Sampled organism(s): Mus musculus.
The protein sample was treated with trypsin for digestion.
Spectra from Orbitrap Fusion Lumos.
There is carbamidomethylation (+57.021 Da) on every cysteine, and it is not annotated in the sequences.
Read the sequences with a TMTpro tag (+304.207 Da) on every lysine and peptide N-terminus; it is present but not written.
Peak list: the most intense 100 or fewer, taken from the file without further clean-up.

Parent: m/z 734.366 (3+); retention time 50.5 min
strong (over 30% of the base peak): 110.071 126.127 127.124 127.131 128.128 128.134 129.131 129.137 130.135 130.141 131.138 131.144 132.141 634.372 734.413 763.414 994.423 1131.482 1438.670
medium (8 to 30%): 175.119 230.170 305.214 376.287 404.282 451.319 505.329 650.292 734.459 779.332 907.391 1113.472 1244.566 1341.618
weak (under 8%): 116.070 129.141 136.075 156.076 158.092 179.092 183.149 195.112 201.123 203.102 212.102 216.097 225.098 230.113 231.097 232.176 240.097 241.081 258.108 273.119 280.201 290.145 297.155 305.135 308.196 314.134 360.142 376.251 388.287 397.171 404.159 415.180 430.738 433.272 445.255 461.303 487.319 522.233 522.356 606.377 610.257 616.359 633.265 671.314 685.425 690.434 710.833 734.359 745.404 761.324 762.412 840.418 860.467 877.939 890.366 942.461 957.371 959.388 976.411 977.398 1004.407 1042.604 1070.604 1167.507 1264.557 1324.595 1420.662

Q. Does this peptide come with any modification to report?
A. Negative.

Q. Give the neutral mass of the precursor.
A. 2200.076 Da. Working: subtract the proton mass 1.00728 from the m/z, then multiply by 3.

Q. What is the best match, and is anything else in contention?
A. {"VTEEPPIHSQEQTMDR": "99%"}

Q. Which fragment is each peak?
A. 110.071 imm(H), 126.127 reporter, 127.124 reporter, 127.131 reporter, 128.128 reporter, 128.134 reporter, 129.131 reporter, 129.137 reporter, 129.141 reporter, 130.135 reporter, 130.141 reporter, 131.138 reporter, 131.144 reporter, 132.141 reporter, 158.092 y1-NH3, 175.119 y1, 195.112 PP internal, 203.102 TE-CO internal, 212.102 QT-H2O internal, 216.097 SQ internal, 225.098 HS internal, 230.113 QT internal, 231.097 TE internal, 240.097 QE-H2O internal, 258.108 QE internal, 273.119 y2-NH3, 290.145 y2, 305.214 whole tag, 308.196 PPI internal, 360.142 TEE internal, 376.287 a1, 404.159 y3-NH3, 404.282 b1, 445.255 PPIH internal, 487.319 b2-H2O, 505.329 b2, 522.233 y4, 606.377 a3, 616.359 b3-H2O, 633.265 y5-NH3, 634.372 b3, 650.292 y5, 671.314 y11 2+, 710.833 y12-H2O 2+, 734.359 precursor 3+, 745.404 b4-H2O, 761.324 y6-H2O, 763.414 b4, 779.332 y6, 860.467 b5, 890.366 y7-NH3, 907.391 y7, 976.411 y8-H2O, 977.398 y8-NH3, 994.423 y8, 1042.604 a7, 1070.604 b7, 1113.472 y9-H2O, 1131.482 y9, 1244.566 y10, 1324.595 y11-NH3, 1341.618 y11, 1420.662 y12-H2O, 1438.670 y12

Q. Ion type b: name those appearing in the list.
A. b1, b2, b3, b4, b5 and b7.

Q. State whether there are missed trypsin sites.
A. Missed sites: 0.

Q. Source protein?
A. Diphthine methyltransferase (Dph7, Q9CYU6), residues 371 to 386.